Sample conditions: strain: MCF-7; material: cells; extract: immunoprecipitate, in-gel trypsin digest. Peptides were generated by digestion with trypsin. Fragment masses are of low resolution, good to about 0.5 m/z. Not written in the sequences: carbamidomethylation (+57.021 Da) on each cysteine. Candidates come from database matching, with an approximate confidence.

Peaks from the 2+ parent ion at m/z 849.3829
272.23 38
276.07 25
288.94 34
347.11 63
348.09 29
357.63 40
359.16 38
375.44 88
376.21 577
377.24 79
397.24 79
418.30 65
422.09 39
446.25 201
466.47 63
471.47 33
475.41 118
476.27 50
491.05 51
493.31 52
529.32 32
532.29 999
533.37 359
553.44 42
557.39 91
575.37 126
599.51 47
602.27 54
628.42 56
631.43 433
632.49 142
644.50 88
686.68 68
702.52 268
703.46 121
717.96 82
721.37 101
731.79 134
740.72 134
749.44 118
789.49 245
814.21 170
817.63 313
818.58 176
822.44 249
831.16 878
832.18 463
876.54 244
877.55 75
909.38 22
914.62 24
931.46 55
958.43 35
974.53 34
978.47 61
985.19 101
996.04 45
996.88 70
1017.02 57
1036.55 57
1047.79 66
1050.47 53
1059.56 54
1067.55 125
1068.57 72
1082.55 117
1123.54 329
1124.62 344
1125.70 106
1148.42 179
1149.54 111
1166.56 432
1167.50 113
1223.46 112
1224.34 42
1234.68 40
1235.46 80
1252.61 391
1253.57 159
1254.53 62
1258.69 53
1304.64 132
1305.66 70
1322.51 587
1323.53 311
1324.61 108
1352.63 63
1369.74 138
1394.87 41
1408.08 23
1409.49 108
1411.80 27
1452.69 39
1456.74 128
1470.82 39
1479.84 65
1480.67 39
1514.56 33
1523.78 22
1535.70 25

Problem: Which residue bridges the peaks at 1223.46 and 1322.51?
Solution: The step is 99.05; valine (V) has residue mass 99.07 and matches it.

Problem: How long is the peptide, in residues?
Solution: 16 residues.

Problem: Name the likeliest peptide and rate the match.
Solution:
1. AM(+15.99)QVESCSSAVGVSNR - 99%

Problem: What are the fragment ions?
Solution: 272.23 y2-NH3+; 347.11 b3+; 359.16 y3-NH3+; 376.21 y3+; 377.24 y3+ isotope; 418.30 a4+; 446.25 b4+; 475.41 y4+; 476.27 y4+ isotope; 532.29 y5+; 533.37 y5+ isotope; 557.39 b5-H2O+; 575.37 b5+; 631.43 y6+; 632.49 y6+ isotope; 702.52 y7+; 703.46 y7+ isotope; 740.72 y14++; 789.49 y8+; 814.21 y15++; 822.44 b7+; 876.54 y9+; 877.55 y9+ isotope; 909.38 b8+; 978.47 b9-H2O+; 1036.55 y10+; 1050.47 b10-NH3+; 1067.55 b10+; 1068.57 b10+ isotope; 1123.54 y11+; 1166.56 b11+; 1167.50 b11+ isotope; 1223.46 b12+; 1224.34 b12+ isotope; 1234.68 y12-H2O+; 1252.61 y12+; 1253.57 y12+ isotope; 1304.64 b13-H2O+; 1322.51 b13+; 1323.53 b13+ isotope; 1479.84 y14+; 1480.67 y14+ isotope; 1523.78 b15+